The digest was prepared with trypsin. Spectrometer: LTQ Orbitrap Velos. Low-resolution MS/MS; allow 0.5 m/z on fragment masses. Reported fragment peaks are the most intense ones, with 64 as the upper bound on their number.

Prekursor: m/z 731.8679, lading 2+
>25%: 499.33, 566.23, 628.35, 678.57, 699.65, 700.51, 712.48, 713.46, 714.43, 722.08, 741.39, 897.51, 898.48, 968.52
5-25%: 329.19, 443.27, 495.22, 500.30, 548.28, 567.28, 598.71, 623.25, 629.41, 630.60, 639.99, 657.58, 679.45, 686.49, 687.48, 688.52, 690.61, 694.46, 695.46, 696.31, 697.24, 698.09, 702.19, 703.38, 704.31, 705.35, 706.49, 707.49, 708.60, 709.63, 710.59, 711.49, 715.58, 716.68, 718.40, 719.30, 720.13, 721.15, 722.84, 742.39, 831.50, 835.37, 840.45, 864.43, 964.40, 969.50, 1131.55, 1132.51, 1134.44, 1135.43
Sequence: SPM[+15.9949]YAGVIEGIGPR - 99%
Elemental formula: C64H103N17O20S
Calculated mass: 1461.7286 Da
Intensity explained: 48%
Bonds covered: 10 of 13
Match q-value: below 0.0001
Measured neutral mass: 1461.721 Da
Residues the ladder does not order: G10-I11, G12-R14
Assignments: y3 = 329.19, b4 = 495.22, y5 = 499.33, y5+i = 500.30, b5-H2O = 548.28, b5 = 566.23, b5+i = 567.28, b6 = 623.25, y6 = 628.35, y6+i = 629.41, y12^2 = 639.99, y13^2 = 688.52, b7-H2O = 704.31, y7 = 741.39, y7+i = 742.39, b8 = 835.37, y8 = 840.45, y9 = 897.51, y9+i = 898.48, b9 = 964.40, y10 = 968.52, y10+i = 969.50, y11 = 1131.55, y11+i = 1132.51, b11 = 1134.44, b11+i = 1135.43